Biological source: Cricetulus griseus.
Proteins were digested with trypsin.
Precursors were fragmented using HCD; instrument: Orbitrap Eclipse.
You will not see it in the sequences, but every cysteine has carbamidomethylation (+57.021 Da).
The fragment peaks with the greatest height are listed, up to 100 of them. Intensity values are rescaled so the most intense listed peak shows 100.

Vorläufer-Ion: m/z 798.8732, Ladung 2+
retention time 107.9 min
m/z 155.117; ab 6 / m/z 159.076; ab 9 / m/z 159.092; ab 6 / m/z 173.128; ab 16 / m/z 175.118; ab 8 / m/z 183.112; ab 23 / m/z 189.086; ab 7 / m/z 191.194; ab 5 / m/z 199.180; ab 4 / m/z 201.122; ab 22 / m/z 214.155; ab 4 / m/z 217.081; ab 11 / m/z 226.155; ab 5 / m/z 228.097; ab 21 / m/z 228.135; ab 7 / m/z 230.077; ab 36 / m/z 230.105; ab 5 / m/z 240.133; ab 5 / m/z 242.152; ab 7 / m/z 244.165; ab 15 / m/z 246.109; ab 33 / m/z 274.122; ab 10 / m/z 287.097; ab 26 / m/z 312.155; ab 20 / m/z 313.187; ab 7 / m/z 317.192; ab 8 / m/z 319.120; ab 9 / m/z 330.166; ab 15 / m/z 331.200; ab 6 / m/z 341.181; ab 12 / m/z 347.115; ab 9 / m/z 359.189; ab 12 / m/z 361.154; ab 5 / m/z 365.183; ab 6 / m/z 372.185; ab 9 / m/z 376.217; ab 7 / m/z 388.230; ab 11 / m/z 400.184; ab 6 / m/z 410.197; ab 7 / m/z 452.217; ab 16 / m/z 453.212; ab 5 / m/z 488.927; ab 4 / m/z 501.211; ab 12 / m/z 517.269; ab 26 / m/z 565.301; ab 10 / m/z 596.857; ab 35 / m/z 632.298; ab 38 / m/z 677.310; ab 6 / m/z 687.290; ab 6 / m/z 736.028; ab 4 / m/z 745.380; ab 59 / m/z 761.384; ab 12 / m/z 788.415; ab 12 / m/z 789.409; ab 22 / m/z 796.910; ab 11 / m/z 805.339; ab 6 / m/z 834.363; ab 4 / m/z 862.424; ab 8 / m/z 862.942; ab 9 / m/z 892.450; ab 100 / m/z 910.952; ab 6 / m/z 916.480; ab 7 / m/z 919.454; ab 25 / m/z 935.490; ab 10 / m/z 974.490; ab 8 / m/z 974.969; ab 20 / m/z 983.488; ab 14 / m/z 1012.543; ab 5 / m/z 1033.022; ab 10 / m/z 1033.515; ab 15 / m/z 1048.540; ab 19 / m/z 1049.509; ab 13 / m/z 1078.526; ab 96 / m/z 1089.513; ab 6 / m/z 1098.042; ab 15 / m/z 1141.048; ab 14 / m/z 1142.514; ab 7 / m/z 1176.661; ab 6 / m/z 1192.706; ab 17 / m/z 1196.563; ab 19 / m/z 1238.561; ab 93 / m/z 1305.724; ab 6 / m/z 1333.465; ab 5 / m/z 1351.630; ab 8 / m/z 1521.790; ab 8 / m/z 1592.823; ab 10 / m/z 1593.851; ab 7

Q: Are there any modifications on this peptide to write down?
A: None to report.

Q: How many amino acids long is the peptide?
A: 14 residues long.

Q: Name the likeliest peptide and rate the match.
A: TGSLCWFLDEAAAR
P(correct): 99%

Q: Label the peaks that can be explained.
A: [(159.08, "b2"), (159.09, "imm. W"), (175.12, "y1"), (228.10, "b3-H2O"), (246.11, "b3"), (274.12, "internal LC"), (317.19, "y3"), (319.12, "internal CW-CO"), (341.18, "b4-H2O"), (347.12, "internal CW"), (359.19, "b4"), (361.15, "internal SLC"), (388.23, "y4"), (501.21, "b5-H2O"), (517.27, "y5"), (632.30, "y6"), (687.29, "b6-H2O"), (745.38, "y7"), (834.36, "b7-H2O"), (892.45, "y8"), (1078.53, "y9"), (1238.56, "y10"), (1351.63, "y11")]
Apparently also in the isolation window: LSEVQNMASEEKLEQLLSSMK (3+, m/z 798.73): b2 201.12, b3 330.17, y3 365.18, y4 452.22, y5 565.30, y8 935.49, y10 1176.66, y14 1592.82